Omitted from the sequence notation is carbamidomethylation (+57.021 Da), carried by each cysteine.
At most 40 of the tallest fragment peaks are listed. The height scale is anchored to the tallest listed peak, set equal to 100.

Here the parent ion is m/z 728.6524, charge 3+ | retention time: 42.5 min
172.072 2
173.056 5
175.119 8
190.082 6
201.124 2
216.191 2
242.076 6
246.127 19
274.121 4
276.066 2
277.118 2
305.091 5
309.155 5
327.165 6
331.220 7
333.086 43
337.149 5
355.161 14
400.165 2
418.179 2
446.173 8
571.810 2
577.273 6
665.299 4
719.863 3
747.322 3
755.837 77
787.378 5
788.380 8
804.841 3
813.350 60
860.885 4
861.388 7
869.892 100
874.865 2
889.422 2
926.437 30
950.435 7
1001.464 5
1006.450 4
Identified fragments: 175.119: y1, 331.220: y2, 577.273: y8²⁺, 755.837: y12²⁺, 813.350: y13²⁺, 869.892: y14²⁺, 926.437: y15²⁺, 1006.450: y16²⁺, 173.056: b2, 333.086: b3, 446.173: b4, 950.435: y7-NH3, 747.322: y12-NH3²⁺, 804.841: y13-NH3²⁺, 860.885: y14-H2O²⁺, 305.091: a3, 172.072: internal GN, 246.127: internal CI-CO, 274.121: internal CI, 276.066: internal DC, 861.388: y14-H2O²⁺ iso1
Candidate: GDCIIDGGNEWYENTERR (0.90)
Modified residues: only the fixed ones
Theoretical neutral mass: 2182.9338 Da
Mass error: +0.7 ppm
Order taken from the database: G1-D2, G7-E10, W11-E16

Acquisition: Digestion protease: trypsin. The peptides were measured on Q Exactive HF.